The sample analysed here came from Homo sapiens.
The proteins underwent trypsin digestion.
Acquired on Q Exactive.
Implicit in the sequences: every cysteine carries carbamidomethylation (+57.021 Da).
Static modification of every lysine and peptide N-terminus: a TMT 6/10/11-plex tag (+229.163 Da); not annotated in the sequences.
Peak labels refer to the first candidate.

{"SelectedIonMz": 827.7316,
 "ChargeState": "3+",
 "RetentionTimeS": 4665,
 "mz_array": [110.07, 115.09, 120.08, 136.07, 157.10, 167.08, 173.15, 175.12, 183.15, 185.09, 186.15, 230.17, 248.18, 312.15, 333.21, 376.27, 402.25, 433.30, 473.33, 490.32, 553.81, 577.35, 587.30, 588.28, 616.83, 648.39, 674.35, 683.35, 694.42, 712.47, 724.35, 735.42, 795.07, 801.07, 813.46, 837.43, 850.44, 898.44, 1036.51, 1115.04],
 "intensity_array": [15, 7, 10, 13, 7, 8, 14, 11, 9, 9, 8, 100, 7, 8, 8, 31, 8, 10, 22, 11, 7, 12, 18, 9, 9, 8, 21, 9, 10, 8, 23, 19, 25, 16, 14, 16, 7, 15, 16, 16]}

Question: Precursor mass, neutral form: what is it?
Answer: The calculation (m/z − 1.00728) × 3 returns 2480.173 Da.

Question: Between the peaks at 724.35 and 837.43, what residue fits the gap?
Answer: Here the gap is 113.08, a match for leucine or isoleucine (L/I) with its residue mass of 113.08.

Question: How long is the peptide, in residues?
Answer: Length: 19 residues.

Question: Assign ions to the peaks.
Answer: y1 +K = 376.27; y2 +G = 433.30; y3 +G = 490.32; y4 +S = 577.35; y5 +A = 648.39; y6 +S = 735.42; y7 +D = 850.44; y9 +GE = 1036.51; b4 = 724.35; b5 +I = 837.43; b7++ +LR = 553.81; b9-H3PO4++ = 616.83; b10-H3PO4++ = 674.35; a1 = 333.21; prec-H3PO4+++ = 795.07; F immonium = 120.08; tag ion = 230.17

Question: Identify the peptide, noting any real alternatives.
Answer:
#1 MSFEILRGS[Phospho]DGEDSASGGK [very high, 99%]

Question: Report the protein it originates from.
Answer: Separin (ESPL1, Q14674), residues 1500 to 1518.

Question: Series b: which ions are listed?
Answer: b4, b5 and b7.

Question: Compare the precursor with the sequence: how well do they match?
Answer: m/z (calc) = 827.7293; error = +2.8 ppm.